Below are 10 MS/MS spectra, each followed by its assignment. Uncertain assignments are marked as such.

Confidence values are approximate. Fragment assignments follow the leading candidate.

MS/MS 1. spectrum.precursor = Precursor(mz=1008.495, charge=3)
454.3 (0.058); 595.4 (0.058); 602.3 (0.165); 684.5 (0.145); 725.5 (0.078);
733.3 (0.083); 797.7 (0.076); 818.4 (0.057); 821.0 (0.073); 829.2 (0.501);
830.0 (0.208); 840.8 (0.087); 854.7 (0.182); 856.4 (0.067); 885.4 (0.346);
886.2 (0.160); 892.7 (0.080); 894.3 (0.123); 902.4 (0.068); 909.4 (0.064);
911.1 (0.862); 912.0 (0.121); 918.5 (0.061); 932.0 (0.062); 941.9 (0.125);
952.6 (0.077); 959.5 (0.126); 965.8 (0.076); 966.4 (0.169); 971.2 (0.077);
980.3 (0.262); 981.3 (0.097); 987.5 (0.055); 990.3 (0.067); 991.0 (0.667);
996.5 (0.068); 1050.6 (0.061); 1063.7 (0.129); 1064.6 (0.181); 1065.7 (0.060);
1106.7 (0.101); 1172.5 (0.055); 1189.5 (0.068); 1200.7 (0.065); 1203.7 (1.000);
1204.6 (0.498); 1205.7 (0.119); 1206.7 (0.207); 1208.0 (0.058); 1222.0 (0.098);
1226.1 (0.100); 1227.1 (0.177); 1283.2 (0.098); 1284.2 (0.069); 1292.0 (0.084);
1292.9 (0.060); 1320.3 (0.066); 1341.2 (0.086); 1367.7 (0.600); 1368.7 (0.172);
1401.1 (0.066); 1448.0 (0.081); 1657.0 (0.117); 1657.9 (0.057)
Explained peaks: 602.3: y11²⁺ or b16-NH3³⁺, 684.5: b12²⁺, 733.3: b13²⁺, 829.2: y15²⁺, 854.7: b15²⁺, 885.4: y16²⁺, 911.1: b16²⁺, 959.5: b17²⁺, 1050.6: b9-H2O, 1064.6: b19²⁺, 1106.7: y10, 1203.7: y11, 1204.6: y11 iso1, 1208.0: b22²⁺, 1320.3: y24²⁺, 1367.7: b12, 1368.7: b12 iso1, 1657.0: y15, 1657.9: y15 iso1
Match: SHC[+57.0215]IAEVE[+14.0157]KDAIPENLPPLTADFAEDK (10%); else SHC[+57.0215]IAE[+14.0157]VEKDAIPENLPPLTADFAEDK (10%); else SHC[+57.0215]IAEVEKD[+14.0157]AIPENLPPLTADFAEDK (10%); else SHC[+57.0215]IAEVEK[+14.0157]DAIPENLPPLTADFAEDK (5%)
The peaks do not settle the modification site.

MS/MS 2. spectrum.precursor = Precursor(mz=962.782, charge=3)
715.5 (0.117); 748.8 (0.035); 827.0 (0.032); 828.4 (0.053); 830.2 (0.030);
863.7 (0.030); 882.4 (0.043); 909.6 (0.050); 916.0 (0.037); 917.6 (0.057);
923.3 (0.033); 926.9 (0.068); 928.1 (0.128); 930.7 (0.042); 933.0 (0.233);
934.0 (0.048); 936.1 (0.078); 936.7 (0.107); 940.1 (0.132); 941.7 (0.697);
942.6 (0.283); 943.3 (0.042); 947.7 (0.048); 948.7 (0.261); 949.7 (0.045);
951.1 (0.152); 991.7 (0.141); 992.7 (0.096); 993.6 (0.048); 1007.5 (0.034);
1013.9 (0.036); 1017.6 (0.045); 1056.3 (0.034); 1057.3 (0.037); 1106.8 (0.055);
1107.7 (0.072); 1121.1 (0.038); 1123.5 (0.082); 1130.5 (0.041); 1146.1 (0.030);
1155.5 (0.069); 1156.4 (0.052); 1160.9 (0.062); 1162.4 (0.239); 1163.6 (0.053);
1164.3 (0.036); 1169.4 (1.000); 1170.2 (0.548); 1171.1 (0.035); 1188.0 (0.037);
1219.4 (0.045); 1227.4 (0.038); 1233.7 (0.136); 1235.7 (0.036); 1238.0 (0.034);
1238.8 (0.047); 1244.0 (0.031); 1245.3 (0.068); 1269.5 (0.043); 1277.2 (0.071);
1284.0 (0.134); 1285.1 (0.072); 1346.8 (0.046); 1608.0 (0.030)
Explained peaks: 715.5: y6, 948.7: b15²⁺, 991.7: y8, 992.7: y8 iso1, 1056.3: y17²⁺, 1106.8: y9, 1162.4: b9, 1163.6: b9 iso1, 1169.4: y19²⁺, 1235.7: y10, 1284.0: y21²⁺
Match: C[+57.0215]C[+57.0215]TKPESER[+14.0157]MPC[+57.0215]TEDYLSLILNR (40%); else C[+57.0215]C[+57.0215]TKPESE[+14.0157]RMPC[+57.0215]TEDYLSLILNR (25%); else C[+57.0215]C[+57.0215]TKPE[+14.0157]SERMPC[+57.0215]TEDYLSLILNR (10%); else C[+57.0215]C[+57.0215]TKPESERMPC[+57.0215]TE[+14.0157]DYLSLILNR (5%)
The peaks do not settle the modification site.
From protein: Albumin (ALB, P02769)

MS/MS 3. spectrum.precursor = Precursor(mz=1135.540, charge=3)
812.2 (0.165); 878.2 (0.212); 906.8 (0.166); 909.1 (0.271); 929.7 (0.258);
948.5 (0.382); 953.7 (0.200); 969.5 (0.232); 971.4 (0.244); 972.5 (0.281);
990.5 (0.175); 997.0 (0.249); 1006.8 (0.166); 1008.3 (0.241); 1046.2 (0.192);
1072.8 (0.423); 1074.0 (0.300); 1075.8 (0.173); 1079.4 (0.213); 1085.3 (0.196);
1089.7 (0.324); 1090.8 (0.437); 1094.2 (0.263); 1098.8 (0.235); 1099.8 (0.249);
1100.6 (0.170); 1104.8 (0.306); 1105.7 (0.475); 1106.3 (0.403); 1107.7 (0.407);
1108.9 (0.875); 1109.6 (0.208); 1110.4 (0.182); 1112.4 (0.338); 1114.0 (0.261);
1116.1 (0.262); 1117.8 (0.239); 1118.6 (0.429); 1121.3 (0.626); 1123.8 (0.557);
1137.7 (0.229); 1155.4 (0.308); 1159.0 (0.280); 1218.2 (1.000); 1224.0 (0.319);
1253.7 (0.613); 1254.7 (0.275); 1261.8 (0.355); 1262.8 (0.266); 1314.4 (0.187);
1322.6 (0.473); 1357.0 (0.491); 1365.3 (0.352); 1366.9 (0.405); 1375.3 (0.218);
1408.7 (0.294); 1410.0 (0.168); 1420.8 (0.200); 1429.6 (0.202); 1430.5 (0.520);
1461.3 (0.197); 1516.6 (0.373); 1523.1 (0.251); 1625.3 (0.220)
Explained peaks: 812.2: y14²⁺ or y21³⁺, 971.4: b9, 1072.8: b19²⁺, 1089.7: y9, 1108.9: y19²⁺, 1261.8: y11, 1262.8: y11 iso1, 1365.3: y24²⁺, 1366.9: b24²⁺, 1408.7: y12, 1429.6: y25²⁺, 1523.1: y27²⁺
Match: TC[+57.0215]VADESHAGC[+57.0215]EKSLHTLFGDE[+14.0157]LC[+57.0215]KVASLR (25%); else TC[+57.0215]VADESHAGC[+57.0215]EKSLHTLFGD[+14.0157]ELC[+57.0215]KVASLR (5%); else TC[+57.0215]VADESHAGC[+57.0215]EKSLHTLFGDELC[+57.0215]K[+14.0157]VASLR (5%)
The peaks do not settle the modification site.

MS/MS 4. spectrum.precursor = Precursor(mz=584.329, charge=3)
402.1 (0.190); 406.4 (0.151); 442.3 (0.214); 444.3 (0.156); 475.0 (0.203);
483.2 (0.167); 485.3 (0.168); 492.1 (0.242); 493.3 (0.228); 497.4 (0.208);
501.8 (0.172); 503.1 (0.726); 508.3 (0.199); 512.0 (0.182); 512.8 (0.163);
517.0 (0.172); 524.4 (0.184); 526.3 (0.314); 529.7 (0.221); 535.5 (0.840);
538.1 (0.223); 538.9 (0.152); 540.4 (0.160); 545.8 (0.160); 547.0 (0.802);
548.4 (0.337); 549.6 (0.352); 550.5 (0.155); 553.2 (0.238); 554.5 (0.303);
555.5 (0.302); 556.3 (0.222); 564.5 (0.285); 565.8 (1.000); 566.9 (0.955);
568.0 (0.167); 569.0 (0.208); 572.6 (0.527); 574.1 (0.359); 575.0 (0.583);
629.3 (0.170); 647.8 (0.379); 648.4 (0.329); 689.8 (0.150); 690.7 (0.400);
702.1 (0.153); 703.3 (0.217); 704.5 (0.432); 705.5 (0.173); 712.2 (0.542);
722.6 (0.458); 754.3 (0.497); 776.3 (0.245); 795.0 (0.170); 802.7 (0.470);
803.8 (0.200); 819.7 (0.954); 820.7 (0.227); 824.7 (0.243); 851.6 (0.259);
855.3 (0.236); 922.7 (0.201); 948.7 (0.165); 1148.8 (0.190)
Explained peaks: 402.1: y7²⁺, 549.6: y9²⁺, 575.0: b10²⁺, 1148.8: b10
Match: TPLIK[+14.0157]SMYLSQNITK (25%)

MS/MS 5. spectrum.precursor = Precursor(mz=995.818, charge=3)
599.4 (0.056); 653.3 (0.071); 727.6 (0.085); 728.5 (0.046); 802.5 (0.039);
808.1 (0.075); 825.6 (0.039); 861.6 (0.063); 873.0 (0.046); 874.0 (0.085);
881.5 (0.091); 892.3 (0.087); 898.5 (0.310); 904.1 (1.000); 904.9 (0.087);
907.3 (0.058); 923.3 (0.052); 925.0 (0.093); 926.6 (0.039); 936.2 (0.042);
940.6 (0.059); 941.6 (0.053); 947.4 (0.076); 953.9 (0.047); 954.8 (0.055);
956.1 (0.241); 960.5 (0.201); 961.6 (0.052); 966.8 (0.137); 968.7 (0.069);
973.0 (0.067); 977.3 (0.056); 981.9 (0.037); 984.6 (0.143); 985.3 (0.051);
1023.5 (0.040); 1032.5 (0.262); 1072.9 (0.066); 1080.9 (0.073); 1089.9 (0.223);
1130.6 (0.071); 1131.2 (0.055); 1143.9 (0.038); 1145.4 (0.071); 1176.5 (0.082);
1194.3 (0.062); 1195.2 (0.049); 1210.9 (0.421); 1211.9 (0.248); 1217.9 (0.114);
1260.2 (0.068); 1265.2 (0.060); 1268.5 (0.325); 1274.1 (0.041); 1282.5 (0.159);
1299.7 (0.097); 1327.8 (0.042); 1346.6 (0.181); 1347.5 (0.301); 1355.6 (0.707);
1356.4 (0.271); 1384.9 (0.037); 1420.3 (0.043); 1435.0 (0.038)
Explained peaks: none made
Match: not identified

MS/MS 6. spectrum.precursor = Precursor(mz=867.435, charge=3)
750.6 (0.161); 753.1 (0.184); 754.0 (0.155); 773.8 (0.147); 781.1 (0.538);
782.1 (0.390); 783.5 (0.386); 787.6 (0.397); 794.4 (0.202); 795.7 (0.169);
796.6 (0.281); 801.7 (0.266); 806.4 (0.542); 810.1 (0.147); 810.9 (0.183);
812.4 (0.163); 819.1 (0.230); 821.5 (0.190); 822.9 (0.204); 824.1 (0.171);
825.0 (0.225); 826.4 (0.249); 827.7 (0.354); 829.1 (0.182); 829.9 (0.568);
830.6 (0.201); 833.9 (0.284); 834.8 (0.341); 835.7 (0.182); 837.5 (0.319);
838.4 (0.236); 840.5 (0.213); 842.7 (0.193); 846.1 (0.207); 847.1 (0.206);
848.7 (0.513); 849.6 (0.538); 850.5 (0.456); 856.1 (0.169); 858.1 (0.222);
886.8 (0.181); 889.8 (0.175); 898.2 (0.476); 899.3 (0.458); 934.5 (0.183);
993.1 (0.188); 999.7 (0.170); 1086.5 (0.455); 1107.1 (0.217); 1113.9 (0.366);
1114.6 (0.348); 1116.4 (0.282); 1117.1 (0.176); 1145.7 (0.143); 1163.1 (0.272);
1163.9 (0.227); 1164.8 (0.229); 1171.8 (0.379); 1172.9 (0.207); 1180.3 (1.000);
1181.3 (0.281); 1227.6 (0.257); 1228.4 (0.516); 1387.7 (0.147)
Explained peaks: 801.7: b13²⁺, 806.4: b6, 829.9: y20³⁺, 833.9: y14²⁺, 898.2: y15²⁺, 934.5: b7, 1086.5: y9, 1113.9: b18²⁺, 1163.1: b19²⁺, 1180.3: y19²⁺, 1227.6: b20²⁺
Match: LKEC[+57.0215]C[+57.0215]DKPLLEKSHC[+71.0371]IAEVEK (35%)

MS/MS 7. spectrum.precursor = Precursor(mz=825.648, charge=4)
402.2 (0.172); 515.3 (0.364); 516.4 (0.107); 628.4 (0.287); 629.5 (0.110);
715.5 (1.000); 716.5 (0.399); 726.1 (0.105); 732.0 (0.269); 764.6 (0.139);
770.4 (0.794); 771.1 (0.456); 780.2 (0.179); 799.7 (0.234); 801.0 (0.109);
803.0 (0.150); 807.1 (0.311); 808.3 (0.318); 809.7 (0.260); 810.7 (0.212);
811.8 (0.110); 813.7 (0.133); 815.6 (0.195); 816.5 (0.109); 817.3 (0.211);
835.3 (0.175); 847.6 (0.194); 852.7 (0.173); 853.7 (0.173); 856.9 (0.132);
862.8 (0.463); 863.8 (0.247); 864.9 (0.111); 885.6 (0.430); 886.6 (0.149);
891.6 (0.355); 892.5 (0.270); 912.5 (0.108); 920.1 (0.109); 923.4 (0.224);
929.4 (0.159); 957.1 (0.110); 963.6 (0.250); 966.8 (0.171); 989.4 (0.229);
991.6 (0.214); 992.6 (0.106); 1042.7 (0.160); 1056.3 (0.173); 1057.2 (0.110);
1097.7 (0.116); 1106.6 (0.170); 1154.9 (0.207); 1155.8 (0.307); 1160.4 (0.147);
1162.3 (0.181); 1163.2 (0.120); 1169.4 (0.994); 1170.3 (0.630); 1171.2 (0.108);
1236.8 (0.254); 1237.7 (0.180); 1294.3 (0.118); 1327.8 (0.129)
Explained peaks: 402.2: y3, 515.3: y4, 516.4: y4 iso1, 628.4: y5, 629.5: y5 iso1, 715.5: y6, 716.5: y6 iso1, 770.4: b19³⁺, 817.3: b7-H2O, 835.3: b7, 862.8: y14²⁺ or b21³⁺, 891.6: b22³⁺, 991.6: y8, 992.6: y8 iso1, 1056.3: y17²⁺, 1097.7: b18²⁺, 1106.6: y9, 1169.4: y19²⁺, 1236.8: b20²⁺
Match: VGTRC[+57.0215]C[+57.0215]TKPESE[+14.0157]RMPC[+57.0215]TEDYLSLILNR (35%); else VGTRC[+57.0215]C[+57.0215]TKPESER[+14.0157]MPC[+57.0215]TEDYLSLILNR (25%); else VGTRC[+57.0215]C[+57.0215]TKPE[+14.0157]SERMPC[+57.0215]TEDYLSLILNR (15%); else VGTRC[+57.0215]C[+57.0215]TKPESERMPC[+57.0215]TE[+14.0157]DYLSLILNR (15%)
The peaks do not settle the modification site.
From protein: Albumin (ALB, P02769)

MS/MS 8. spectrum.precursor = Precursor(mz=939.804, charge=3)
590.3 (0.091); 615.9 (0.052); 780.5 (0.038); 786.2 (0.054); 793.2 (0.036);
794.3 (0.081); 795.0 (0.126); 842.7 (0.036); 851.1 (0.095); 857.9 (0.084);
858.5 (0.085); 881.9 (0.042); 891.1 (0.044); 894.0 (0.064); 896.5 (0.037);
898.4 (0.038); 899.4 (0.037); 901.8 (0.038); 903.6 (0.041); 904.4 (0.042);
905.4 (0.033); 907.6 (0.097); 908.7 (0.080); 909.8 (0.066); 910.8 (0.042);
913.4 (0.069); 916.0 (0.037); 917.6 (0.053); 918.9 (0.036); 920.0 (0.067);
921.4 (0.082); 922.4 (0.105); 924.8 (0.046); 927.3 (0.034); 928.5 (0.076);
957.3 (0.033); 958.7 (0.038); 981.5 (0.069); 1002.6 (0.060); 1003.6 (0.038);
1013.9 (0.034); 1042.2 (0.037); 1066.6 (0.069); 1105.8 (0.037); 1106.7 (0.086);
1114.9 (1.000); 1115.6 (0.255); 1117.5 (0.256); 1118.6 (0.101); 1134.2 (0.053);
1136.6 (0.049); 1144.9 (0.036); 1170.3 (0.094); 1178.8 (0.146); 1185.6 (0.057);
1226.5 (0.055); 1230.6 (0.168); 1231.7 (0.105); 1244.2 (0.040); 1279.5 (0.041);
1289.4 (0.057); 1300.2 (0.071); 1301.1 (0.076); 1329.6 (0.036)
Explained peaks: 590.3: b5, 794.3: b14²⁺ or y13²⁺, 851.1: b15²⁺, 857.9: y14²⁺, 907.6: y15²⁺, 1002.6: y8, 1003.6: y8 iso1, 1114.9: y19²⁺, 1117.5: y9, 1118.6: y9 iso1, 1178.8: y20²⁺, 1230.6: y10, 1300.2: y22²⁺, 1329.6: y11
Match: AFNEQPFAVVKEQVIN[+0.9840]GQTWYYGK (98%)

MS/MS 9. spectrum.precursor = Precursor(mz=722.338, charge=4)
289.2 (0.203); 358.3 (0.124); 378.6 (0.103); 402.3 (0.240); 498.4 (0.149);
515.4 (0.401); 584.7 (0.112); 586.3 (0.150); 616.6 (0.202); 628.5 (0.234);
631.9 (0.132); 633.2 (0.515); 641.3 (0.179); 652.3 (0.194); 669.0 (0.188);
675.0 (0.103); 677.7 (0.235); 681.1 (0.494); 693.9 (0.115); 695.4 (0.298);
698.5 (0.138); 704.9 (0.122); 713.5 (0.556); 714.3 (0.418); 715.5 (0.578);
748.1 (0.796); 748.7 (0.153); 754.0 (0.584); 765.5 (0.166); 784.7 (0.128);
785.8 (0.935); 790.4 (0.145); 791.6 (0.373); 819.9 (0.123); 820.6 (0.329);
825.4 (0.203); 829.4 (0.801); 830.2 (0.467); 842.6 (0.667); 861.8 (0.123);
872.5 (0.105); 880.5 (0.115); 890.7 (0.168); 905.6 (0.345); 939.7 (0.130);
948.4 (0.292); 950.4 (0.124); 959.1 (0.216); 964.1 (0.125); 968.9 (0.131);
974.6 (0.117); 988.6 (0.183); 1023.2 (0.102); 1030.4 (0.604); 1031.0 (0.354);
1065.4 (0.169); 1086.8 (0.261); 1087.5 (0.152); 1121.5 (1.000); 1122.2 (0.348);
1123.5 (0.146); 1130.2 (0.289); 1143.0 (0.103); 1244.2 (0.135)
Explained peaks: 289.2: y2, 358.3: y6²⁺, 402.3: y3, 498.4: y4-NH3, 515.4: y4, 628.5: y5, 669.0: y11²⁺, 698.5: y6-NH3, 715.5: y6, 754.0: b18³⁺, 790.4: b6, 791.6: b19³⁺, 829.4: b20³⁺, 939.7: b15-H2O²⁺, 948.4: b15²⁺, 974.6: y8-NH3, 1030.4: b16²⁺, 1086.8: b17²⁺, 1130.2: b18²⁺
Match: C[+57.0215]C[+57.0215]TKPE[+14.0157]SERMPC[+57.0215]TEDYLSLILNR (50%); else C[+57.0215]C[+57.0215]TKPESE[+14.0157]RMPC[+57.0215]TEDYLSLILNR (20%); else C[+57.0215]C[+57.0215]TK[+14.0157]PESERMPC[+57.0215]TEDYLSLILNR (15%)
The peaks do not settle the modification site.
From protein: Albumin (ALB, P02769)

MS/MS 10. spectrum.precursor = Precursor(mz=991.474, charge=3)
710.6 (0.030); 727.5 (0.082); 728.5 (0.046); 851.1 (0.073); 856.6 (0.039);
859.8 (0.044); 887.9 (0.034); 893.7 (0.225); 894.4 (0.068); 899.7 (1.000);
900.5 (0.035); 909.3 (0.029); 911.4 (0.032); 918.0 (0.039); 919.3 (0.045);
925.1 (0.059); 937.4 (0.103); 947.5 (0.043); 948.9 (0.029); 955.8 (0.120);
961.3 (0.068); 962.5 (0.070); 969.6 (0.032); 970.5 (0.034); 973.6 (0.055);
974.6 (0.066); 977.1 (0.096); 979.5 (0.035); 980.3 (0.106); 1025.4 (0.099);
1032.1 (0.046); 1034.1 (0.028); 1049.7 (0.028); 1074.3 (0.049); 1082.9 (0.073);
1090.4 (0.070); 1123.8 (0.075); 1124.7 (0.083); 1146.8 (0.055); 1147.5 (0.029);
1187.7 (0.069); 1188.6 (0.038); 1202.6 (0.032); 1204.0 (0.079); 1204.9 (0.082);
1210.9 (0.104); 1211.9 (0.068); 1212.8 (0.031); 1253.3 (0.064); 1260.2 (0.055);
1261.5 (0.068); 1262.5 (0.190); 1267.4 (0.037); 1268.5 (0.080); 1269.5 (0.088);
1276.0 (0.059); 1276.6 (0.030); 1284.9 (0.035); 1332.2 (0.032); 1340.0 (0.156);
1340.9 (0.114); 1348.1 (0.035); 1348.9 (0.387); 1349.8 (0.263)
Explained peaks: 727.5: y6, 728.5: y6 iso1, 856.6: y7, 925.1: y15²⁺, 1025.4: y17²⁺, 1124.7: b9, 1268.5: y21²⁺, 1348.9: y22²⁺ or b22²⁺
Match: YIC[+57.0215]EN[+0.9840]QDSISSKLKEC[+57.0215]C[+57.0215]EKPLLEK (55%); else YIC[+57.0215]ENQ[+0.9840]DSISSKLKEC[+57.0215]C[+57.0215]EKPLLEK (20%)
The peaks do not settle the modification site.

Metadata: The analysed material came from Staphylococcus aureus. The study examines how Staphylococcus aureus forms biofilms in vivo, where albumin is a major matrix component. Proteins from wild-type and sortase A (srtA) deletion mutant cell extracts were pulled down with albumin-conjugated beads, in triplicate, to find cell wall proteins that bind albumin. Albumin-bead pull-down of bacterial protein extracts; SDS-PAGE, 5 gel slices per lane, in-gel trypsin digestion; nano reverse-phase C18 LC-MS/MS on LTQ-Orbitrap Elite, data-dependent top-6, label-free quantification. Recorded for this sample: genotype: wild type; treatment: albumin bait; extract: albumin pull-down. The peptides result from digestion with trypsin. Which instrument and fragmentation? LTQ Orbitrap Elite and CID. Expect fragment mass errors of up to 0.5 m/z.